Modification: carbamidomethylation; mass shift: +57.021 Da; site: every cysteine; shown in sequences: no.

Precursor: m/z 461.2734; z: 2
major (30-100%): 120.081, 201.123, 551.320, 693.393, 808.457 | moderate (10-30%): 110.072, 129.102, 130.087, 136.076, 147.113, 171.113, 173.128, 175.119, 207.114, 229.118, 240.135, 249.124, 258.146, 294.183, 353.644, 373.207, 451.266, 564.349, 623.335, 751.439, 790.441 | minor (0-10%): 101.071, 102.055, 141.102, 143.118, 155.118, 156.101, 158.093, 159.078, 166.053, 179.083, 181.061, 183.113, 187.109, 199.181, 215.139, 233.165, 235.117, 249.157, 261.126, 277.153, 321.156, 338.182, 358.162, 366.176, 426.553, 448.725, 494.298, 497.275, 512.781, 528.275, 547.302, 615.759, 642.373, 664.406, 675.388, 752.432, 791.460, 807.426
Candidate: IGSLGSIFK (very high)
Formula: C43H72N10O12
Calculated monoisotopic mass: 920.5331 Da
Precursor error: -0.9 ppm
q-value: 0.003
Precursor neutral mass: 920.532 Da
Annotation:
m/z 147.11: y(1) +K
m/z 294.18: y(2) +F
m/z 494.30: y(4) +SI
m/z 551.32: y(5) +G
m/z 664.41: y(6) +L
m/z 751.44: y(7) +S
m/z 808.46: y(8) +G
m/z 171.11: b(2) +IG
m/z 258.15: b(3) +S
m/z 129.10: y(1)-H2O
m/z 130.09: y(1)-NH3
m/z 277.15: y(2)-NH3
m/z 790.44: y(8)-H2O
m/z 240.14: b(3)-H2O
m/z 497.28: b(6)-H2O
m/z 143.12: a(2)
m/z 120.08: imm(F)

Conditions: Digest: trypsin. These are HCD spectra.